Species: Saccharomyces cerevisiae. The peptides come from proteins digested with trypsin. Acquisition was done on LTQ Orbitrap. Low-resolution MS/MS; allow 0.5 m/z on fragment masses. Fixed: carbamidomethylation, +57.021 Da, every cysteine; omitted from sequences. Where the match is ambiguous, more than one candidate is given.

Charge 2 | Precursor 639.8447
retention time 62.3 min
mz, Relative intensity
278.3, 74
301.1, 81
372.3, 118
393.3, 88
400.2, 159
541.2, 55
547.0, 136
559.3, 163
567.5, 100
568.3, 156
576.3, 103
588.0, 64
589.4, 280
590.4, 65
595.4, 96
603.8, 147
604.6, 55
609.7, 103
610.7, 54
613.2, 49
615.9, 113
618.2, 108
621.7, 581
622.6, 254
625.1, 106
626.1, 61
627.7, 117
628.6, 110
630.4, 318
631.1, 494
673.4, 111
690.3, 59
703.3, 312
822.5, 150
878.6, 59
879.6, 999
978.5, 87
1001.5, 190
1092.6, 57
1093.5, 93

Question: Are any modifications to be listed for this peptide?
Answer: Yes. What should be reported: a heavy SILAC label on K12.

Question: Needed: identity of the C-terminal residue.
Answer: K, lysine.

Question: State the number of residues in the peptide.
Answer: The peptide has 12 residues.

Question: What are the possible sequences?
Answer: VSNVGLNPVDMK(+6.02) - very high

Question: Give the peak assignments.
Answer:
m/z 301.1: b(3)
m/z 372.3: a(4)
m/z 400.2: b(4)
m/z 547.0: y(10)^2+
m/z 595.4: y(5)
m/z 631.1: parent-H2O^2+
m/z 822.5: y(7)
m/z 879.6: y(8)
m/z 978.5: y(9)
m/z 1092.6: y(10)

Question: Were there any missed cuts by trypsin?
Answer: No.

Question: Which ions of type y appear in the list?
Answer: y5, y7, y8, y9 and y10.